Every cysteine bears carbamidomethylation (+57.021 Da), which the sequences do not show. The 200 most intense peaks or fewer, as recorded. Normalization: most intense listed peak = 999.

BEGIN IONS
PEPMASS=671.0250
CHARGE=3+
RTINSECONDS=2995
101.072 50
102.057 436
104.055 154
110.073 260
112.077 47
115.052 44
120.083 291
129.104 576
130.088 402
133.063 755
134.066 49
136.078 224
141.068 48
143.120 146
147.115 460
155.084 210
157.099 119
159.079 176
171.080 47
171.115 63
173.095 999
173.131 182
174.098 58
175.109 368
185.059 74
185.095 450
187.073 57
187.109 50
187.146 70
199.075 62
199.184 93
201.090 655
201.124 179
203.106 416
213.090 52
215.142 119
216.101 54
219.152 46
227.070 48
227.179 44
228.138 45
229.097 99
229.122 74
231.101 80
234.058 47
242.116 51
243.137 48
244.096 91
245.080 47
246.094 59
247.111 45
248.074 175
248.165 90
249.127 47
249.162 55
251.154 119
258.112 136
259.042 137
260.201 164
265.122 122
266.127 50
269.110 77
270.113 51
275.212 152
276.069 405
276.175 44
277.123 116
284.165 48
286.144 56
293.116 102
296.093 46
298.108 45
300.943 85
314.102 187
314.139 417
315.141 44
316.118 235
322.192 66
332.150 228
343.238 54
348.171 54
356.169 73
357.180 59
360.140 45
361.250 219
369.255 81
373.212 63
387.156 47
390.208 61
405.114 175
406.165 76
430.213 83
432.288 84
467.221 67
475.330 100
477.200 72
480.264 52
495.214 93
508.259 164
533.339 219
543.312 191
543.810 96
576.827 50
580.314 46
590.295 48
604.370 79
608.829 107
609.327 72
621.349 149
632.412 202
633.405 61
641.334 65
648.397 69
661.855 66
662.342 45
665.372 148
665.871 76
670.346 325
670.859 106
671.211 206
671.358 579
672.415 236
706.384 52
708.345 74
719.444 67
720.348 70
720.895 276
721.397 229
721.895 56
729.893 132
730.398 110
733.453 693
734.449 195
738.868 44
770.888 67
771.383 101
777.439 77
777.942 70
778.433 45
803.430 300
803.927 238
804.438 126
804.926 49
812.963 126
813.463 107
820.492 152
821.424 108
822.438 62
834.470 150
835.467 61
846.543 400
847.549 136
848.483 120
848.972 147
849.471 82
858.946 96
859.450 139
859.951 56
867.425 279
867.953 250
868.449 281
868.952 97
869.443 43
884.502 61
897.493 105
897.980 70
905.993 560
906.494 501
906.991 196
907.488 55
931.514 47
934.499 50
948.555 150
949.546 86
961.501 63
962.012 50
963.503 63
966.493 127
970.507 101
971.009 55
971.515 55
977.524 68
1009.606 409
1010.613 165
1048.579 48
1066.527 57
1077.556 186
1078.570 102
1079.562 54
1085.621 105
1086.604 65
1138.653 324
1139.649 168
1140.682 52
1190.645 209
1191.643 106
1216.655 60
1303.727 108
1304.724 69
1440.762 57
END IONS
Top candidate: AEDAALHIINETEESIKK [confident]
Modifications: none
Precursor error: +13.0 ppm
Share of listed intensity explained: 30%
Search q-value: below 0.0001
From protein: Septation ring formation regulator EzrA (ezrA, A0AAW8RAJ8)
Protein positions: 107-124
Protein's organism: Carnobacterium divergens
Observed mass: 2010.053 Da
Annotation:
147.115 y1
275.212 y2
475.330 y4
604.370 y5
834.470 y7
963.503 y8
1077.556 y9
1190.645 y10
1303.727 y11
720.895 y12++
777.439 y13++
812.963 y14++
848.483 y15++
905.993 y16++
970.507 y17++
201.090 b2
316.118 b3
387.156 b4
708.345 b7
821.424 b8
129.104 y1-H2O
130.088 y1-NH3
961.501 y17-H2O++
298.108 b3-H2O
173.095 a2
258.112 internal DAA
322.192 internal ALH
357.180 internal INE
102.057 immonium E
110.073 immonium H
174.098 a2 isotope
721.397 y12++ isotope
721.895 y12++ 2nd isotope
777.942 y13++ isotope
813.463 y14++ isotope
835.467 y7 isotope
906.494 y16++ isotope
906.991 y16++ 2nd isotope
907.488 y16++ 3rd isotope
971.009 y17++ isotope
971.515 y17++ 2nd isotope
1191.643 y10 isotope
1304.724 y11 isotope
Likely also present: TTEYLTVTALTK (2+, m/z 670.88): b2 203.106, y2 248.165, b3 332.150, y3 361.250, y4 432.288, b4 495.214, y5 533.339, y7 733.453, y8 846.543, y9 1009.606, y10 1138.653

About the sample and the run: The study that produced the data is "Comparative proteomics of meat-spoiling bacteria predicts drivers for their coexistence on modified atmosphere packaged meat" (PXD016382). Experimental condition: material: bacterial cells; medium: meat simulation medium; time: exponential growth phase. The proteins underwent trypsin digestion. MS/MS on Q Exactive HF-X, fragmentation by HCD.